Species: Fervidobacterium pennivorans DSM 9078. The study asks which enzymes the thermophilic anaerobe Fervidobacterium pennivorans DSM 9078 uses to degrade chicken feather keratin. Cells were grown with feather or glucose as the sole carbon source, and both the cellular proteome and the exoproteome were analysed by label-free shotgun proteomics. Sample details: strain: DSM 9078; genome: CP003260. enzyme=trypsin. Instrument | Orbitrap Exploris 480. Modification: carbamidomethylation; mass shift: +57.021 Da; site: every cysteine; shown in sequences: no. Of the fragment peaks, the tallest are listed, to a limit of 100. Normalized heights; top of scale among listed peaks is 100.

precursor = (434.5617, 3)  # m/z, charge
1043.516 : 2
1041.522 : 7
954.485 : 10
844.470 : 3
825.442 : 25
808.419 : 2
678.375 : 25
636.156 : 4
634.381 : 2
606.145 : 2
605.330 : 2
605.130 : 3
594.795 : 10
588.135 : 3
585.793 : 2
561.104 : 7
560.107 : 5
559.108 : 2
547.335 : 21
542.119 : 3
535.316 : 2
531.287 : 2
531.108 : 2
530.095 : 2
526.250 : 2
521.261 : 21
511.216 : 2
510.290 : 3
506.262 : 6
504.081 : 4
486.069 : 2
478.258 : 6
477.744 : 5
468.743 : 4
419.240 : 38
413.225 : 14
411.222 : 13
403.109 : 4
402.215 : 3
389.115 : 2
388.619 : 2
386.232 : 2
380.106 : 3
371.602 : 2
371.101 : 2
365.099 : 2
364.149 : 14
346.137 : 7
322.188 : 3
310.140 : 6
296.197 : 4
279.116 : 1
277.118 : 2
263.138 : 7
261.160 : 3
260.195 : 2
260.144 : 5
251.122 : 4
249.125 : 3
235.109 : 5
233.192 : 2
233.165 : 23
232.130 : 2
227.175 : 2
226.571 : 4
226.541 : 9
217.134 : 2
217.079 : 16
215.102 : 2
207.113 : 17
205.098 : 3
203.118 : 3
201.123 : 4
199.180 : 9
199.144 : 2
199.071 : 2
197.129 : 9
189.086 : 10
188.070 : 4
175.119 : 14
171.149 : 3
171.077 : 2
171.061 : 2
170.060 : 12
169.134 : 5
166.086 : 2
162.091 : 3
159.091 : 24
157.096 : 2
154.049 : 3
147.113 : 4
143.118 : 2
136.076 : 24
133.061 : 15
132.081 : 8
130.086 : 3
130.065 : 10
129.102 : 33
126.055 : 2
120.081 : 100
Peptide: LFSEFMKPFR 99%
Formula: C63H92N14O14S
Calculated mass: 1300.6638 Da
Bonds covered: 9 of 9
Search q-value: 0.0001
Organism: Fervidobacterium pennivorans
Observed mass: 1300.663 Da
Order not shown by the fragments: none
Peak assignments: 120.081 = Imm-F, 419.240 = y(3), 825.442 = y(6), 678.375 = y(5), 233.165 = a(2), 547.335 = y(4), 521.261 = y(8)(2+), 207.113 = internal FS-CO, 413.225 = y(6)(2+), 175.119 = y(1), 364.149 = internal FSE, 954.485 = y(7), 594.795 = y(9)(2+), 346.137 = internal FSE-H2O, 1041.522 = y(8), 235.109 = internal FS, 477.744 = y(7)(2+), 260.144 = internal MK, 251.122 = internal FM-CO, 468.743 = y(7)-H2O(2+), 402.215 = y(3)-NH3, 322.188 = y(2), 261.160 = b(2), 249.125 = internal EF-CO, 585.793 = y(9)-H2O(2+), 511.216 = internal FSEF, 277.118 = internal EF, 808.419 = y(6)-NH3, 279.116 = internal FM